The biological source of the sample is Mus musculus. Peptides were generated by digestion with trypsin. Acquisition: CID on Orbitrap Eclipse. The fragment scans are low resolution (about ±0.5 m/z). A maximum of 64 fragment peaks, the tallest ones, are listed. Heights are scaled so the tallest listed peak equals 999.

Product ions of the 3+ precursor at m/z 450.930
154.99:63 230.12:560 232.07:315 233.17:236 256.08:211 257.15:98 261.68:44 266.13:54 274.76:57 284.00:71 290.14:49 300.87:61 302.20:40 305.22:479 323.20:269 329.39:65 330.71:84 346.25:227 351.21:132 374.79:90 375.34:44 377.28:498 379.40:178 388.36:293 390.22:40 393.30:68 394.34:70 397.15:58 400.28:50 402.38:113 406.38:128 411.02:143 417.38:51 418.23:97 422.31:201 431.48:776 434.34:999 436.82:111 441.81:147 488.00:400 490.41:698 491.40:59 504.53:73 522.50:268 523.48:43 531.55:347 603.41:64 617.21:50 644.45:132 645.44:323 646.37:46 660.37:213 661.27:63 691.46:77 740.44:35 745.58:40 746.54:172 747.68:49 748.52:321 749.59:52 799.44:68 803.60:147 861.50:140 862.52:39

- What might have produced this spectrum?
  [+304.2071]-LLC[+57.0215]GLLSDR (0.99)

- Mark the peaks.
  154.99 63 unknown
230.12 560 unknown
232.07 315 unknown
233.17 236 unknown
256.08 211 unknown
257.15 98 unknown
261.68 44 unknown
266.13 54 unknown
274.76 57 unknown
284.00 71 unknown
290.14 49 y2
300.87 61 unknown
302.20 40 y5^2
305.22 479 unknown
323.20 269 unknown
329.39 65 unknown
330.71 84 y6^2
346.25 227 unknown
351.21 132 unknown
374.79 90 b4^2
375.34 44 unknown
377.28 498 y3
379.40 178 unknown
388.36 293 unknown
390.22 40 unknown
393.30 68 unknown
394.34 70 unknown
397.15 58 unknown
400.28 50 unknown
402.38 113 unknown
406.38 128 unknown
411.02 143 y7^2
417.38 51 unknown
418.23 97 b1
422.31 201 b5-18^2
431.48 776 b5^2
434.34 999 unknown
436.82 111 unknown
441.81 147 unknown
488.00 400 b6^2
490.41 698 y4
491.40 59 y4 isotope
504.53 73 unknown
522.50 268 b7-18^2
523.48 43 unknown
531.55 347 b2 or b7^2
603.41 64 y5
617.21 50 unknown
644.45 132 unknown
645.44 323 unknown
646.37 46 unknown
660.37 213 y6
661.27 63 y6 isotope
691.46 77 b3
740.44 35 unknown
745.58 40 unknown
746.54 172 unknown
747.68 49 unknown
748.52 321 b4
749.59 52 b4 isotope
799.44 68 unknown
803.60 147 unknown
861.50 140 b5
862.52 39 b5 isotope

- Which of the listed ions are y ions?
  y2, y3, y4, y5, y6 and y7.

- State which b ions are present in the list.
  b1, b3, b4, b5 and b6.

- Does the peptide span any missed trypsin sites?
  Missed sites: 0.

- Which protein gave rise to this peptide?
  Macrophage migration inhibitory factor (Mif, P34884), residues 79 to 87.